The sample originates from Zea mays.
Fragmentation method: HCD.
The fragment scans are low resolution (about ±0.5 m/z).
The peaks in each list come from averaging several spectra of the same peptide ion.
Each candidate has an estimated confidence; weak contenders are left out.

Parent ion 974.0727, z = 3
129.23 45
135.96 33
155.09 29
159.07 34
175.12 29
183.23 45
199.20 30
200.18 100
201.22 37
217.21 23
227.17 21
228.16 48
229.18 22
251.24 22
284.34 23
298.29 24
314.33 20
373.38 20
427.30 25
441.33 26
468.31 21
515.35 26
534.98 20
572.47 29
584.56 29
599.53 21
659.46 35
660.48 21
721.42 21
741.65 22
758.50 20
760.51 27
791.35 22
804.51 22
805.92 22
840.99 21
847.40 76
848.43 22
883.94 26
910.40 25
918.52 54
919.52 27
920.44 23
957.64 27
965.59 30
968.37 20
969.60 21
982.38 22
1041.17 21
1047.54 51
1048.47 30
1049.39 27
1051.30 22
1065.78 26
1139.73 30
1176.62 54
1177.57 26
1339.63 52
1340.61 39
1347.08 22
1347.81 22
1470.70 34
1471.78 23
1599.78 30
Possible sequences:
  NLTDAEFSEWQEMYEEASTSMHER (prob. 0.99)
Formula: C123H178N32O47S2; Backbone bonds with an ion: 16 of 23
Peak labels:
129.23 45 ?
135.96 33 imm Y
155.09 29 ?
159.07 34 imm W
175.12 29 y1
183.23 45 ?
199.20 30 ?
200.18 100 a2
201.22 37 ?
217.21 23 ?
227.17 21 ?
228.16 48 b2
229.18 22 ?
251.24 22 ?
284.34 23 ?
298.29 24 ?
314.33 20 ?
373.38 20 ?
427.30 25 b4-NH3
441.33 26 y3
468.31 21 ?
515.35 26 b5
534.98 20 ?
572.47 29 y4
584.56 29 ?
599.53 21 ?
659.46 35 y5
660.48 21 ?
721.42 21 ?
741.65 22 ?
758.50 20 ?
760.51 27 y6
791.35 22 b7 or b13++
804.51 22 ?
805.92 22 ?
840.99 21 ?
847.40 76 y7
848.43 22 y7 13C
883.94 26 ?
910.40 25 ?
918.52 54 y8
919.52 27 y8 13C
920.44 23 ?
957.64 27 y15++
965.59 30 ?
968.37 20 precursor-H2O+++
969.60 21 ?
982.38 22 ?
1041.17 21 ?
1047.54 51 y9
1048.47 30 y9 13C
1049.39 27 ?
1051.30 22 ?
1065.78 26 y17++
1139.73 30 ?
1176.62 54 y10
1177.57 26 y10 13C
1339.63 52 y11
1340.61 39 y11 13C
1347.08 22 y22++
1347.81 22 ?
1470.70 34 y12
1471.78 23 y12 13C
1599.78 30 y13